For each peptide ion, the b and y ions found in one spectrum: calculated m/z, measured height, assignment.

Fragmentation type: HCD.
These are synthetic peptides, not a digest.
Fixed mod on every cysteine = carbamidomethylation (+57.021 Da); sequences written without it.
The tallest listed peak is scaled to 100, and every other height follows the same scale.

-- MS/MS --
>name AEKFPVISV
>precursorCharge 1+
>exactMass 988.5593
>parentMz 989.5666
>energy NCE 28
      m/z rel. int.       Ion
  318.202        16        y3
  329.182        15        b3
  476.250        62        b4
  514.324       100        y5
  573.303         8        b5
  661.392        27        y6
  672.372        24        b6
  785.456        66        b7
  789.487        16        y7
  872.488        19        b8

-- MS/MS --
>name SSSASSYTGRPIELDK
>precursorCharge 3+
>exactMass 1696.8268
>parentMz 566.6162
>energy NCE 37
      m/z rel. int.       Ion
  147.113       100        y1
  175.071        73        b2
  262.140        83        y2
  333.140         6        b4
  375.224        36        y3
  504.266        18        y4
  514.790        13      y9++
  596.322        32     y10++
  639.838        41     y11++
  683.354        86     y12++
  714.403        25        y6
  718.873        32     y13++
  762.389        40     y14++
  805.905         8     y15++
  927.526        22        y8
 1028.573        46        y9
 1191.637        18       y10
 1278.669        13       y11
 1365.701         8       y12

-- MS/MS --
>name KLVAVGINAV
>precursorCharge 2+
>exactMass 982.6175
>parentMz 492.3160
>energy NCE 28
      m/z rel. int.       Ion
  118.086        68        y1
  189.123        98        y2
  242.186         9        b2
  303.166        30        y3
  341.255        30        b3
  398.258         9      b8++
  412.292        30        b4
  433.777        24      b9++
  473.272         9        y5
  511.360       100        b5
  568.382        64        b6
  572.340         6        y6
  643.377         4        y7
  681.466        67        b7
  795.509        94        b8
  866.546        48        b9

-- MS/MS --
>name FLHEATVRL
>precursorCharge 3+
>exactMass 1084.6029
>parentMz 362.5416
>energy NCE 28
      m/z rel. int.       Ion
  132.102         8        y1
  199.613         3      b3++
  264.134         5      b4++
  288.203        16        y2
  299.653         3      b5++
  387.271        36        y3
  398.219        19        b3
  413.233       100      y7++
  469.775        33      y8++
  488.319        48        y4
  527.261         7        b4
  559.356        38        y5
  598.298         5        b5
  688.399        92        y6
  825.458         3        y7

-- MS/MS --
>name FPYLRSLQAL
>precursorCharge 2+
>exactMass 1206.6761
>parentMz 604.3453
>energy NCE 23
      m/z rel. int.       Ion
  132.102         9        y1
  203.139        27        y2
  245.128        20        b2
  331.198         7        y3
  408.192         7        b3
  439.250         2      b7++
  444.282         1        y4
  482.285         9      y8++
  503.279        50      b8++
  521.276         5        b4
  530.811       100      y9++
  531.314        38        y5
  538.798        66      b9++
  677.377         6        b5
  687.415        14        y6
  764.409         2        b6
  800.499        15        y7
  877.493        17        b7
  963.562        49        y8
 1005.552        31        b8
 1060.615        11        y9
 1076.589         9        b9

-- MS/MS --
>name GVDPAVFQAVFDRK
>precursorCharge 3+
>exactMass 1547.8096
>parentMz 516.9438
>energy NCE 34
      m/z rel. int.       Ion
  147.113        40        y1
  157.097        87        b2
  272.124        28        b3
  303.214        27        y2
  505.775        28      y8++
  555.309        24      y9++
  565.309        63        y4
  590.827        30     y10++
  639.354       100     y11++
  664.378        35        y5
  696.867        30     y12++
  735.415        60        y6
  863.473        55        y7
 1010.542        89        y8
 1109.610        25        y9
 1180.647         8       y10

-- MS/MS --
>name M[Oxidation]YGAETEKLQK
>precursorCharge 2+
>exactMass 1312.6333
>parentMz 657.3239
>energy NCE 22
      m/z rel. int.       Ion
  147.113        45        y1
  275.171        18        y2
  311.106        70        b2
  368.127        27        b3
  388.255        27        y3
  439.165        23        b4
  502.275        34      y9++
  516.350        31        y4
  568.207        31        b5
  584.271        42     b10++
  645.393        19        y5
  669.255         9        b6
  746.441        35        y6
  798.297        15        b7
  875.483        50        y7
  946.520        29        y8
 1003.542       100        y9
 1039.476        30        b9
 1167.535        39       b10

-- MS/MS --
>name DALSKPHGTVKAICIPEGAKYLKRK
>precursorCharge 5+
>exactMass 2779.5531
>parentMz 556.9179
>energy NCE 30
      m/z rel. int.       Ion
  147.113        11        y1
  187.071        39        b2
  300.155         6        b3
  303.214         3        y2
  354.232         6      y5++
  397.240        15    y10+++
  431.309         4        y3
  440.254         2    b13+++
  482.309        20      y8++
  493.598         5    b14+++
  544.393         8        y4
  546.830         5      y9++
  567.817        18     b11++
  595.356       100     y10++
  603.336         5     b12++
  651.898        12     y11++
  659.878         5     b13++
  678.063         6    y18+++
  707.456        14        y5
  731.914        15     y12++
  739.893         5     b14++
  756.100        14    y20+++
  788.456         4     y13++
  823.974         5     y14++
 1189.705         6       y10

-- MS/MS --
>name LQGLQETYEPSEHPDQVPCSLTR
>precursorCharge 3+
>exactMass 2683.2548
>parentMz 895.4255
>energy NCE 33
      m/z rel. int.       Ion
  175.119        13        y1
  242.150        61        b2
  276.167         3        y2
  299.171        87        b3
  389.251         3        y3
  412.255         7        b4
  476.283         3        y4
  586.790         4     y10++
  636.313         3        y5
  655.320        13     y11++
  669.357         2        b6
  733.366        79        y6
  763.357         5     y13++
  811.883        78     y14++
  832.435        13        y7
  876.404         8     y15++
  957.936        13     y16++
  960.493        26        y8
 1008.460        19     y17++
 1072.981        18     y18++
 1075.520         7        y9
 1137.011         9     y19++
 1172.573       100       y10
 1193.553         4     y20++
 1222.063        14     y21++
 1309.632        17       y11
 1438.674         4       y12
 1525.706         4       y13
 1622.759        23       y14

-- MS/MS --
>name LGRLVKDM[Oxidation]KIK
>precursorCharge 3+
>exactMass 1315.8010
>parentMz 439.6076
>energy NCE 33
      m/z rel. int.       Ion
  147.113        70        y1
  171.113         7        b2
  260.197        35        y2
  327.214        57        b3
  334.234        10      b6++
  388.292        13        y3
  389.728         8      y6++
  391.748        33      b7++
  440.298        47        b4
  529.313        59      b9++
  535.327        15        y4
  539.366       100        b5
  585.855        14     b10++
  602.366        31     y10++
  650.354        34        y5
  667.461        28        b6
  778.449        14        y6
  782.488        47        b7